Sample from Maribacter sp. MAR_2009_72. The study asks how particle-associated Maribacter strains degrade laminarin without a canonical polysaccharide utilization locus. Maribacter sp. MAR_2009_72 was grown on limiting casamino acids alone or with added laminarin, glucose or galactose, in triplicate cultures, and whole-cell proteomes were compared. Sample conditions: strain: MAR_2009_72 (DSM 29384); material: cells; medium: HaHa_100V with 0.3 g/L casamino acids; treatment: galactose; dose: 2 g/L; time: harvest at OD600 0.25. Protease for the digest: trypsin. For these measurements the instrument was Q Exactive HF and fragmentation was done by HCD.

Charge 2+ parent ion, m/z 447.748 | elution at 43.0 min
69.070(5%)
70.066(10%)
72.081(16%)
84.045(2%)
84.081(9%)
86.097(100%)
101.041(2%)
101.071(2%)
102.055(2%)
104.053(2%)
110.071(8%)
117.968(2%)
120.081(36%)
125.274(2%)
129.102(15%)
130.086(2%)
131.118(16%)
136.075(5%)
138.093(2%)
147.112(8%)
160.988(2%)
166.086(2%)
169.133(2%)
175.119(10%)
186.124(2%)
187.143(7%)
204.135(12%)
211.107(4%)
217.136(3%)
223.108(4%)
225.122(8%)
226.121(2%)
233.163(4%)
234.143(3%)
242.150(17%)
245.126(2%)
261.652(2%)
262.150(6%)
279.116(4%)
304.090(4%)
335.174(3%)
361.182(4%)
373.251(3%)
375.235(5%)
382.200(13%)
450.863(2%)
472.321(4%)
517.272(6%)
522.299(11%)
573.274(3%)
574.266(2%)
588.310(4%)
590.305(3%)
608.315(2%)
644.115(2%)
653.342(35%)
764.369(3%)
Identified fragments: 175.119 (y(1) +R) | 262.150 (y(2) +S) | 375.235 (y(3) +I) | 522.299 (y(4) +F) | 261.652 (y(4) 2+) | 653.342 (y(5) +M) | 242.150 (b(2) +IQ) | 245.126 (y(2)-NH3) | 764.369 (y(6)-NH3) | 382.200 (y(6)-H2O 2+) | 225.122 (b(2)-NH3) | 279.116 (MF internal) | 84.045 (Imm-Q-NH3) | 86.097 (Imm-L/I) | 101.071 (Imm-Q) | 104.053 (Imm-M) | 120.081 (Imm-F)
Candidate: IQMFISR (firm, 98%)
Modifications: none
Chemical formula: C40H67N11O10S
Theoretical neutral mass: 893.4793 Da
Share of listed intensity explained: 58%
Cleavages seen: 5 of 6
Observed mass: 893.481 Da
Order not fixed by the main ion series: I1-Q2